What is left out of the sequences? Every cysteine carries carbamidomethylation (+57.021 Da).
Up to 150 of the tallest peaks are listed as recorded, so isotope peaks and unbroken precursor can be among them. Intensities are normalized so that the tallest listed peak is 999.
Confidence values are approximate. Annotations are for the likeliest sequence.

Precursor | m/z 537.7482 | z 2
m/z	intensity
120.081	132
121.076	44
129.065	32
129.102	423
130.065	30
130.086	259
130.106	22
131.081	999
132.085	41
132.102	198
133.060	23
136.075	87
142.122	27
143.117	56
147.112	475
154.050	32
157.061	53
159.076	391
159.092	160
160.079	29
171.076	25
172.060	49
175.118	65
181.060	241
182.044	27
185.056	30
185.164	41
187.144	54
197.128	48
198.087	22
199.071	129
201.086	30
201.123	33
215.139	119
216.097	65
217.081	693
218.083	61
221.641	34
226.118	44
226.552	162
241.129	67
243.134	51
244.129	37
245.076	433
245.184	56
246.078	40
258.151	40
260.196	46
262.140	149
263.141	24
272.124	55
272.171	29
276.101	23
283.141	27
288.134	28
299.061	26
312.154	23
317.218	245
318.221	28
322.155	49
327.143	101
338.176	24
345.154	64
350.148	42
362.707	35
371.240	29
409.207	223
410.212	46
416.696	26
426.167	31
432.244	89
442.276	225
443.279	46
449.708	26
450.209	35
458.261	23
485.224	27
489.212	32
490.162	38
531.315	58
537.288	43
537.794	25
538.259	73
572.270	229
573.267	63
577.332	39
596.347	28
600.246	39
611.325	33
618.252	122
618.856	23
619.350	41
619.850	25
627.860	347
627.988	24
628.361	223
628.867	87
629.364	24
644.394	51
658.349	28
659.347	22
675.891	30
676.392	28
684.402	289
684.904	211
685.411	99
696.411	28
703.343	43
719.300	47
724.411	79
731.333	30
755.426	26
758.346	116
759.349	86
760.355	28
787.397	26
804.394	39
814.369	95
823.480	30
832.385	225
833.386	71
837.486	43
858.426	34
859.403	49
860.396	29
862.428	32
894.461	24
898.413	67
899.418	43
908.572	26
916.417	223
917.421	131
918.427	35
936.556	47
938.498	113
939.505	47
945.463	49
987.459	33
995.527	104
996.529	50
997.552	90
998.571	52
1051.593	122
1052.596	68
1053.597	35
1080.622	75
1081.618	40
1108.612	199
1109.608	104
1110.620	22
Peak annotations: 120.081 [immonium F]; 129.102 [y1-H2O]; 130.086 [y1-NH3]; 130.106 [y1-H2O isotope]; 131.081 [a2]; 132.085 [a2 isotope]; 136.075 [immonium Y]; 147.112 [y1]; 159.076 [b2]; 159.092 [immonium W]; 160.079 [b2 isotope]; 198.087 [b3-H2O]; 216.097 [b3]; 244.129 [y2-H2O]; 262.140 [y2]; 263.141 [y2 isotope]; 327.143 [internal GTW-H2O]; 345.154 [internal GTW]; 409.207 [y3]; 410.212 [y3 isotope]; 426.167 [internal YFD]; 449.708 [y7-H2O++]; 485.224 [y8-H2O++]; 572.270 [y4]; 758.346 [y5]; 759.349 [y5 isotope]; 760.355 [y5 2nd isotope]; 859.403 [y6]; 898.413 [y7-H2O]; 899.418 [y7-H2O isotope]; 916.417 [y7]; 917.421 [y7 isotope]; 918.427 [y7 2nd isotope]; 987.459 [y8]
Proposed peptide: SAGTWYFDK (confidence 99%)
Matched intensity: 36%; Bond coverage: 8 of 8; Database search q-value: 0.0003; From protein: Sugar ABC transporter substrate-binding protein (CBS1_03595, A0ABX5QR18); Position in protein: 200-208; Neutral mass: 1073.482 Da; Residues whose order the peaks leave open: none

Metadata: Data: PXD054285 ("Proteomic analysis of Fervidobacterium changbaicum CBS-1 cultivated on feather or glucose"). The sample was prepared from Fervidobacterium changbaicum. Experimental condition: strain: CBS-1; genome: CP026721. The protein sample was treated with trypsin for digestion. Source instrument: Orbitrap Exploris 480.